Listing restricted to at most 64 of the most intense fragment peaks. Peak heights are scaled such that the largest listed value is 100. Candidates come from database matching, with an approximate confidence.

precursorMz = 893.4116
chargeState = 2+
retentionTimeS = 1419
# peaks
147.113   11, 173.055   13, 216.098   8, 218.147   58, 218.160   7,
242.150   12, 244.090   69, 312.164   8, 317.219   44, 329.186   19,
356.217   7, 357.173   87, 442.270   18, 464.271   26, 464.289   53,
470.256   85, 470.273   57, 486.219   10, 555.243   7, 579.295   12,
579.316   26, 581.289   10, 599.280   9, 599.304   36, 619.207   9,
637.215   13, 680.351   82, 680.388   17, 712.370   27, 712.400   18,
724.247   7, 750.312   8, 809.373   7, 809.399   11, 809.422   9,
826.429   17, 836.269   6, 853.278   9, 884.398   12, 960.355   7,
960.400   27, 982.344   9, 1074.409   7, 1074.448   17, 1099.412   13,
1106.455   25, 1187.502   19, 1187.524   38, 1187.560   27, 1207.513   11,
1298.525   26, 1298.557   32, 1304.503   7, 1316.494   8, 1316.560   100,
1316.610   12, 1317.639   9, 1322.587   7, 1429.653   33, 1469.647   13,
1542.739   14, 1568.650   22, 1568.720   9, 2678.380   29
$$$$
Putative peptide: DGALIELNC[Trioxidation]ETDFVAK
Match confidence: 90%
PTMs: trioxidation on C9
Formula: C75H120N18O30S
Neutral mass: 1784.809 Da
Fragment annotation: 147.11: y1, 173.06: b2, 216.10: a3, 218.15: y2, 242.15: int GAL, 244.09: b3, 317.22: y3, 329.19: a4, 356.22: int LIE, 357.17: b4, 442.27: a5, 464.29: y4, 470.26: b5, 579.32: y5, 581.29: b6-H2O, 599.30: b6, 680.35: y6, 712.40: b7, 809.40: y7, 826.43: b8, 884.40: parent-H2O++, 960.40: y8, 1074.45: y9, 1106.46: b10, 1187.52: y10, 1207.51: b11, 1298.56: y11-H2O, 1304.50: b12-H2O, 1316.56: y11, 1429.65: y12, 1469.65: b13, 1542.74: y13, 1568.65: b14

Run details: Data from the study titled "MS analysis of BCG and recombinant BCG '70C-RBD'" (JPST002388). Conditions of this sample: organism: Mycobacterium bovis BCG; medium: Sauton medium; extract: SDS-PAGE gel band, in-gel trypsin digest. Digestion enzyme: trypsin. The mass spectrometer was TripleTOF 5600.